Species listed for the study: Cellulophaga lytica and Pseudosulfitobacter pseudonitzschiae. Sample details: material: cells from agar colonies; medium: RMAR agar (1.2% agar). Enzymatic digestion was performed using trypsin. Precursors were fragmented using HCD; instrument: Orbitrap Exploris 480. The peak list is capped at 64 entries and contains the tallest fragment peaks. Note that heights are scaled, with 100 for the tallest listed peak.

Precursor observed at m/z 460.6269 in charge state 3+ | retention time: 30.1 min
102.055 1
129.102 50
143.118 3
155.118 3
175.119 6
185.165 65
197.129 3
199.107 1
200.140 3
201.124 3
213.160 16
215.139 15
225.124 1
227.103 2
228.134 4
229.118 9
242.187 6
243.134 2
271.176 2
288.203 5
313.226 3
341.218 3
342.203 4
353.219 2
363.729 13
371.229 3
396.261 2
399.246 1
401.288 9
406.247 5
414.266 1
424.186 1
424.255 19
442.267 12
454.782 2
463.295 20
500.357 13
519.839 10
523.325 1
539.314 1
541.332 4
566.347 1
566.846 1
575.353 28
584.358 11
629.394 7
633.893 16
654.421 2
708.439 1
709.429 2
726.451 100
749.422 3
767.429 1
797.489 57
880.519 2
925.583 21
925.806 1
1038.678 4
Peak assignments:
y1 175.119
y2 288.203
y3 401.288
y4 500.357
y5 629.394
y6 726.451
y6^2 363.729
y7 797.489
y7^2 399.246
y8 925.583
y8^2 463.295
y9^2 519.839
y10^2 584.358
y11^2 633.893
b2 213.160
b3 342.203
b6 654.421
b8 880.519
y2-17 271.176
y6-18 708.439
y6-17 709.429
y8-17^2 454.782
y10-18^2 575.353
a2 185.165
internal PE-28 199.107
internal KA 200.140
internal VE-28 201.124
internal EI-28 215.139
internal EI-18 225.124
internal PE 227.103
internal VE 229.118
internal IK 242.187
internal EI 243.134
internal IKA 313.226
internal EIK-18 353.219
internal EIK 371.229
internal EIKA 442.267
Imm-E 102.055
Hits:
1) LVEIKAPEVILR, 0.99
Calculated mass: 1378.8548 Da | Precursor mass error: +3.0 ppm | Neutral mass: 1378.859 Da | Order not fixed by the main ion series: none